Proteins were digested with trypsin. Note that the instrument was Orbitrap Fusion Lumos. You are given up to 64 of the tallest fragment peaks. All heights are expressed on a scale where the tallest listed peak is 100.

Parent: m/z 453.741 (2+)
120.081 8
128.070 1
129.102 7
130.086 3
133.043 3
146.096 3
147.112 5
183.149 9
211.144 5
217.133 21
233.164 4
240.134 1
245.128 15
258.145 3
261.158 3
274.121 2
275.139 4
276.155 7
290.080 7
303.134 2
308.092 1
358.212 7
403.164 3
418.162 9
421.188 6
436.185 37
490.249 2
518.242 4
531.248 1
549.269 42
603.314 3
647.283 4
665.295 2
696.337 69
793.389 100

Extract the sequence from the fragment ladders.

Precursor m/z 453.741, charge 2+, neutral mass 905.467 Da.

y ions, from the C-terminus, starting at water plus a proton (19.018):
y1 147.112: +128.094 = K
y2 276.155: +129.043 = E
y3 436.185: +160.030 = C(+57.02)
y4 549.269: +113.084 = L/I
y5 696.337: +147.068 = F
y6 793.389: +97.052 = P
Last y ion to MH+: 113.09 = L/I

b series, read from the N-terminus, beginning at a proton (1.007):
b2 211.144: +210.137 = maybe L/I + P; order not shown
b3 358.212: +147.068 = F

The match is the peptide LPFIC[Carbamidomethyl]EK. Its calculated mass is 905.468 Da. Note that the steps do not separate L from I.

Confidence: near certain, 99%
Fragment matches: 147.112 y1 | 276.155 y2 | 436.185 y3 | 549.269 y4 | 275.139 y4^2 | 696.337 y5 | 793.389 y6 | 211.144 b2 | 358.212 b3 | 129.102 y1-H2O | 130.086 y1-NH3 | 258.145 y2-H2O | 183.149 a2 | 217.133 int(PF-CO) | 233.164 int(FI-CO) | 245.128 int(PF) | 261.158 int(FI) | 274.121 int(IC[Carbamidomethyl]) | 290.080 int(C[Carbamidomethyl]E) | 403.164 int(IC[Carbamidomethyl]E) | 421.188 int(FIC[Carbamidomethyl]) | 518.242 int(PFIC[Carbamidomethyl]) | 647.283 int(PFIC[Carbamidomethyl]E) | 120.081 imm(F) | 133.043 imm(C(cam))